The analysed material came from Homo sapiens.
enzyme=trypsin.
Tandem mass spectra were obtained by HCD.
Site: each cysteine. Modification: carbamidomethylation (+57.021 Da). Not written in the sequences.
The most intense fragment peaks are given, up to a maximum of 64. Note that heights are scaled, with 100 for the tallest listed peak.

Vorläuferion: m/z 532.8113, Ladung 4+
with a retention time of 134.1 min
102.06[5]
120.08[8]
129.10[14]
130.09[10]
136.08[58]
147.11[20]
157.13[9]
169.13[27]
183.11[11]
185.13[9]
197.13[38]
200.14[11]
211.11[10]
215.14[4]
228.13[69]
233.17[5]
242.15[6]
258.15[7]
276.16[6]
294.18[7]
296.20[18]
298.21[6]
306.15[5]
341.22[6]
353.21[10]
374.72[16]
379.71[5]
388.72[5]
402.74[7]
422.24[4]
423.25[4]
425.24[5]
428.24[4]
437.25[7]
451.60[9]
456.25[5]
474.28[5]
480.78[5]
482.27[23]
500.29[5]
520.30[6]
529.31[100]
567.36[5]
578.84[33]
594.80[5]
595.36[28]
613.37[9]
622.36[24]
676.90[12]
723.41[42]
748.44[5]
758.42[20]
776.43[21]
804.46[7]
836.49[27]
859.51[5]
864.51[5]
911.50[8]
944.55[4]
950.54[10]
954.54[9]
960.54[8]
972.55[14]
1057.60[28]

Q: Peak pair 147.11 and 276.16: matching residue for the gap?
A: Observed 129.05, residue mass 129.04, matched to glutamate (E).

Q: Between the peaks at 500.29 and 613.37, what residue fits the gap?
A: Gap 113.08: leucine or isoleucine (L/I), residue mass 113.08.

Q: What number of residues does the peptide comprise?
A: Residue count: 18.

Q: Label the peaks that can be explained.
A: 147.11 is y1+ +K | 276.16 is y2+ +E | 859.51 is y7+ | 960.54 is y8+ +T | 480.78 is y8++ | 1057.60 is y9+ +P | 529.31 is y9++ | 353.21 is y9+++ | 578.84 is y10++ +V | 676.90 is y12++ +PV | 451.60 is y12+++ | 500.29 is b4+ | 613.37 is b5+ +L | 776.43 is b6+ +Y | 388.72 is b6++ | 437.25 is b7++ +P | 972.55 is b8+ +V | 129.10 is y1-H2O+ | 130.09 is y1-NH3+ | 258.15 is y2-H2O+ | 520.30 is y9-H2O++ | 482.27 is b4-H2O+ | 595.36 is b5-H2O+ | 379.71 is b6-H2O++ | 428.24 is b7-H2O++ | 954.54 is b8-H2O+ | 102.06 is a1+ | 748.44 is a6+ | 944.55 is a8+ | 169.13 is int(PV-CO) | 197.13 is int(PV) | 215.14 is int(TL) | 296.20 is int(PVV) | 136.08 is immonium Y

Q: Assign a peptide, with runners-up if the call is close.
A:
#1 ETLRLYPVVPTNSRIIEK, confident

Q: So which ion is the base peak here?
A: That's y9++ at m/z 529.31, in other words the last 9 residues (PTNSRIIEK), charge 2+.

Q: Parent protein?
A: Sterol 26-hydroxylase, mitochondrial (CYP27A1, Q02318), residues 392 to 409.

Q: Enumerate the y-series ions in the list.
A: y1, y2, y7, y8, y9, y10 and y12.

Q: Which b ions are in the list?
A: b4, b5, b6, b7 and b8.